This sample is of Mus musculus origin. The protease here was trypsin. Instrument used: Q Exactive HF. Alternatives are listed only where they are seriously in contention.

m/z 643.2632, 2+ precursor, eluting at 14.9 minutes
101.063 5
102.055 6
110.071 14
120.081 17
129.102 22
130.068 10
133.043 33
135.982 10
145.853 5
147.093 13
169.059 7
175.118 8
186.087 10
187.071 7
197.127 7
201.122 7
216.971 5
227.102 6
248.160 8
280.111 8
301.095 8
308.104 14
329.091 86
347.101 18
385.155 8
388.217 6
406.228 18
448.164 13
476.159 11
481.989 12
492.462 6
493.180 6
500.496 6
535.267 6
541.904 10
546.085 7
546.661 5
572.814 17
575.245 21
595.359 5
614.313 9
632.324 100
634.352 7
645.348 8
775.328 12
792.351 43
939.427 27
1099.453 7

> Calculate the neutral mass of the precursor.
From (m/z − 1.00728) × 2 we get 1284.512 Da.

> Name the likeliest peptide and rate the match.
EGC[Carbamidomethyl]FC[Carbamidomethyl]PEGTTK
Estimated confidence: very high, 99%

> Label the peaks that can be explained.
a1: 102.055
immonium F: 120.081
y1-H2O: 129.102
immonium C(cam): 133.043
b2-H2O: 169.059
b2: 187.071
int(PE): 227.102
y2: 248.160
int(C[Carbamidomethyl]F-CO): 280.111
int(C[Carbamidomethyl]F): 308.104
b3-H2O: 329.091
b3: 347.101
y4-H2O: 388.217
y4: 406.228
b4-H2O: 476.159
y5: 535.267
y6-H2O: 614.313
y6: 632.324
y7-NH3: 775.328
y7: 792.351
y8: 939.427
y9: 1099.453

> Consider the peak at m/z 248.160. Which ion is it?
The ion observed at m/z 248.160 is y2. It represents the last 2 residues (TK), charge 1+.

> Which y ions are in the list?
y2, y4, y5, y6, y7, y8 and y9.

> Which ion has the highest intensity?
The peak at m/z 632.324 is y6: the last 6 residues (PEGTTK), charge 1+.

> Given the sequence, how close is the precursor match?
The calculated value is m/z 643.2630, and the resulting error is +0.3 ppm.